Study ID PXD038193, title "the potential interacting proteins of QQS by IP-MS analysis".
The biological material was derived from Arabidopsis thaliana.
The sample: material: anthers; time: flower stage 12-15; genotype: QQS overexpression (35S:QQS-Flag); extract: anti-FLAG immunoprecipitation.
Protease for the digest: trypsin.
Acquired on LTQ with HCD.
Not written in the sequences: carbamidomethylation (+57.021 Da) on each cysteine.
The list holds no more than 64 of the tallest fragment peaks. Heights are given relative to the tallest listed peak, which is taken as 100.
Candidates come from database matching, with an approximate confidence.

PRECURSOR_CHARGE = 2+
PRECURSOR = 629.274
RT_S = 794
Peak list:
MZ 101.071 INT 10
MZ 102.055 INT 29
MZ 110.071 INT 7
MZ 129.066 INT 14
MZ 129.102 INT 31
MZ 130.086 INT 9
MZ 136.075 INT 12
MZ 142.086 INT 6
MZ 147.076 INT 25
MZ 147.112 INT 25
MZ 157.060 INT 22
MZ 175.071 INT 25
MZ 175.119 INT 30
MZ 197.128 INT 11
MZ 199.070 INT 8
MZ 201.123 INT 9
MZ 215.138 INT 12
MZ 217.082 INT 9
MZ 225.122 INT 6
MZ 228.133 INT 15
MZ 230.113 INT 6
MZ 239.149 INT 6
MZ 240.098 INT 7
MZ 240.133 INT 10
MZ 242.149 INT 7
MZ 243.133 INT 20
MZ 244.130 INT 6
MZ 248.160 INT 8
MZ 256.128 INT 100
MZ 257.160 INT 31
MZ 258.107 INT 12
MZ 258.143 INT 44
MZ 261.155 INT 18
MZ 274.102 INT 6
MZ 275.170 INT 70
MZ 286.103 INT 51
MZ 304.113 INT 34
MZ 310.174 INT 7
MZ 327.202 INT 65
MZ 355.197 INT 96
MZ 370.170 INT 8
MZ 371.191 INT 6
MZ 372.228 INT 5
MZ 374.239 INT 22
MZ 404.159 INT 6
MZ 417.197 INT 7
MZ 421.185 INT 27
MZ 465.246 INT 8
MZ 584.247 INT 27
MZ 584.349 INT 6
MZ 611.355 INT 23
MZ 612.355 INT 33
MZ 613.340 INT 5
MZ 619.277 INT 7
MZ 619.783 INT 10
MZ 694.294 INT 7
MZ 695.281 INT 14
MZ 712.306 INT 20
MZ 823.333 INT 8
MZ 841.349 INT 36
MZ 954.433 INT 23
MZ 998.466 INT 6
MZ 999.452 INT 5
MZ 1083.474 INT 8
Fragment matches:
147.112 y(1) +K
261.155 y(2) +N
421.185 y(3) +C
584.247 y(4) +Y
712.306 y(5) +Q
841.349 y(6) +E
954.433 y(7) +L
1083.474 y(8) +E
175.071 b(2) +SS
304.113 b(3) +E
417.197 b(4) +L
129.102 y(1)-H2O
130.086 y(1)-NH3
244.130 y(2)-NH3
404.159 y(3)-NH3
695.281 y(5)-NH3
823.333 y(6)-H2O
157.060 b(2)-H2O
286.103 b(3)-H2O
147.076 a(2)
371.191 int LEQ
101.071 imm Q
102.055 imm E
136.075 imm Y
Best match: SSELEQYCNK
Estimated confidence: 99%
Modified residues: only the fixed ones | Formula: C51H80N14O21S | Calculated monoisotopic mass: 1256.5343 Da | Backbone bonds with an ion: 8 of 9 | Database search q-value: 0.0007 | Order taken from the database: none